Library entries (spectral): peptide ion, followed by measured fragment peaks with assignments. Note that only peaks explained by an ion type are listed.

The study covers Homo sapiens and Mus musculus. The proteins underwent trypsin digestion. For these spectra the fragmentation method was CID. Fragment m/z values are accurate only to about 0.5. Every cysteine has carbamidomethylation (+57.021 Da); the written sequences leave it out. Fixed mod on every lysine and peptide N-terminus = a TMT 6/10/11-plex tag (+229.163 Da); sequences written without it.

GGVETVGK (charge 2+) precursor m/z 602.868
> 287.28 / 49 b1
> 344.17 / 38 b2
> 376.22 / 60 y1
> 433.30 / 95 y2
> 443.36 / 46 b3
> 532.12 / 57 y3
> 572.37 / 69 b4
> 573.43 / 31 b4 isotope
> 593.55 / 100 precursor-H2O²⁺
> 633.30 / 83 y4
> 673.25 / 58 b5
> 762.30 / 44 y5
> 829.50 / 32 b7
Chance of being right: 0.99